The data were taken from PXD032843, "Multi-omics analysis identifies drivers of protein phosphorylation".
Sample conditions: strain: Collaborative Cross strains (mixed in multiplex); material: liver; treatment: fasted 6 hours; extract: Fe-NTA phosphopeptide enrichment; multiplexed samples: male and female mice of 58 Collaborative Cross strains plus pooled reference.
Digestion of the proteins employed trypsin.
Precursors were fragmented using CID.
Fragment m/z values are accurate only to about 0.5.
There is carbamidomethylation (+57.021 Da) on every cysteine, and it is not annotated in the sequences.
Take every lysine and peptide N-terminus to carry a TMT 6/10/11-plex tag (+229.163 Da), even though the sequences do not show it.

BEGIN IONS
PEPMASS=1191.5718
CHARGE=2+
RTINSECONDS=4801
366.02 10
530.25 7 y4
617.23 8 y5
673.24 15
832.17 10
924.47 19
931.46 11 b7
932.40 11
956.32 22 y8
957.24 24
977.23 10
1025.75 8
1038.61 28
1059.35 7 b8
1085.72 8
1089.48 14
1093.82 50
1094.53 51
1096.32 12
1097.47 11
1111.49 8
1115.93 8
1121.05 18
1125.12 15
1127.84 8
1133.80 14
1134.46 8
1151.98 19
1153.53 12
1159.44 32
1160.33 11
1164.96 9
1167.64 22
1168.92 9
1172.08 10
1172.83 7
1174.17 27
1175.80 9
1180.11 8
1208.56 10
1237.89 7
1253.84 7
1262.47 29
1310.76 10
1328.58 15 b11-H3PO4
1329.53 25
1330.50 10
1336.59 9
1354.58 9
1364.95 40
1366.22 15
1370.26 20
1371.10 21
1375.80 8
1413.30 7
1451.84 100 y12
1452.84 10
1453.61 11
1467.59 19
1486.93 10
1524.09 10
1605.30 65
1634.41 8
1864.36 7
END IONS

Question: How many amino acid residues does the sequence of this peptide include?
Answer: It contains 19 residues.

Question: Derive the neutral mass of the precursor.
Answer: 2381.129 Da, from (m/z − 1.00728) × 2.

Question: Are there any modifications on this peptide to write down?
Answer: Yes, this peptide has phosphorylation on S11.

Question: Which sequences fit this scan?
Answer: ETASTLVQEAS[Phospho]PELSPEER [0.95]

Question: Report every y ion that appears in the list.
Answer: y4, y5, y8 and y12.

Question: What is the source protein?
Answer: Cholesin (Chlsn, Q9CXL3), residues 38 to 56.